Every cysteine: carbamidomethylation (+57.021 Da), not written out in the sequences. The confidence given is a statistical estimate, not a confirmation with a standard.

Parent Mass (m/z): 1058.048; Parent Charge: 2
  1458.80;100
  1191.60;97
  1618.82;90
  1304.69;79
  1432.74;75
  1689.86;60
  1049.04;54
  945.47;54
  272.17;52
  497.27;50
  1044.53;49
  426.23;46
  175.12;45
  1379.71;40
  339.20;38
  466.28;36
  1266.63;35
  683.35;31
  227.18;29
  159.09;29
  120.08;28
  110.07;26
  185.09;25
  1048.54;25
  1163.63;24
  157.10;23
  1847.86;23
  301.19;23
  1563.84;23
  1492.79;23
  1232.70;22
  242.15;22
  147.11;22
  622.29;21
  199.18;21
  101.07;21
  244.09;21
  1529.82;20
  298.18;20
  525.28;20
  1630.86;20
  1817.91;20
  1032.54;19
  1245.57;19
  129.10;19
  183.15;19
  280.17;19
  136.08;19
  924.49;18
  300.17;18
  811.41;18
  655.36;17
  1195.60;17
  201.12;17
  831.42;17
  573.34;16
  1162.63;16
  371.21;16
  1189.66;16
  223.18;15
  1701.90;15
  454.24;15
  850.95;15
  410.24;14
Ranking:
  SPIQAWQLFVNEESTIPR | 99%
PTMs: none
Protein's organism: Homo sapiens
Precursor neutral mass: 2114.081 Da
Order not fixed by the main ion series: S1-P2, S14-I16
Peak assignments: 101.07 (imm(Q)), 120.08 (imm(F)), 157.10 (a2), 159.09 (imm(W)), 175.12 (y1), 185.09 (b2), 242.15 (internal IQ), 244.09 (internal NE), 272.17 (y2), 280.17 (b3-H2O), 298.18 (b3), 339.20 (internal PIQ), 410.24 (internal PIQA), 426.23 (b4), 497.27 (b5), 573.34 (y5), 655.36 (a6), 683.35 (b6), 811.41 (b7), 831.42 (y7), 924.49 (b8), 945.47 (y8), 1044.53 (y9), 1049.04 (precursor-H2O^2), 1191.60 (y10), 1304.69 (y11), 1432.74 (y12), 1618.82 (y13), 1689.86 (y14), 1817.91 (y15)

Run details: This one is from Homo sapiens. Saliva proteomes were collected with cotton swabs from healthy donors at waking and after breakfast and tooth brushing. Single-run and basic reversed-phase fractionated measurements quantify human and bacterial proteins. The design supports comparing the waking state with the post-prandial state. Recorded for this sample: material: saliva; clinical group: healthy; fraction: 6. Fragmentation | HCD.